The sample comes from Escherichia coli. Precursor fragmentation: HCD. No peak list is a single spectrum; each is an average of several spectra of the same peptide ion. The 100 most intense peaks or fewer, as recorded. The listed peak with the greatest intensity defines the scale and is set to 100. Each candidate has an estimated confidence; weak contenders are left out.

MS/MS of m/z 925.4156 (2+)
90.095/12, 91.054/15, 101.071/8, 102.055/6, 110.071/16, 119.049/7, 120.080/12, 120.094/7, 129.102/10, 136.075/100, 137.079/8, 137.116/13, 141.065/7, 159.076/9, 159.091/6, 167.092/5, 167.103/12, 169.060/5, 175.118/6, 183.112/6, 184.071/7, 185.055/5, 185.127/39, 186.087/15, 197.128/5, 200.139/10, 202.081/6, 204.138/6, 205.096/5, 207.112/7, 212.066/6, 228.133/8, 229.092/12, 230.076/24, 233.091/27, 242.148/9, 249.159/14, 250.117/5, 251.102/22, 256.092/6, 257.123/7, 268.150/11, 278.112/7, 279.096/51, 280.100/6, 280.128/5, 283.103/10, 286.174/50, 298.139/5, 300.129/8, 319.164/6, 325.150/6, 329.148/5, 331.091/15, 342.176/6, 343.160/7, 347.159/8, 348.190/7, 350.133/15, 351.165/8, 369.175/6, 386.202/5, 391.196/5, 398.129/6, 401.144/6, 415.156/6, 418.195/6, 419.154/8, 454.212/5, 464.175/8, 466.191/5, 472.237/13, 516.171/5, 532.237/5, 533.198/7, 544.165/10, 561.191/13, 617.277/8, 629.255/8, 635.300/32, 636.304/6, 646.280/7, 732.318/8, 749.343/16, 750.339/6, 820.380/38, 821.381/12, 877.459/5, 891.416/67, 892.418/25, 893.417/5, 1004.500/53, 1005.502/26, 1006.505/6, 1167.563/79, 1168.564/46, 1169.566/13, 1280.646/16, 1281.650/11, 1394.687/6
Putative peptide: YDANNIYLAAN(+0.98)YGETR(+0.98) [80%]; else YDANN(+0.98)IYLAAN(+0.98)YGETR [5%]
The peaks do not settle the modification site.
Ion assignments for the leading candidate: 102.055: imm. E, 136.075: imm. Y, 137.079: imm. Y+i, 159.076: y1-NH3, 251.102: a2, 279.096: b2, 280.100: b2+i, 350.133: b3, 464.175: b4, 561.191: b5-NH3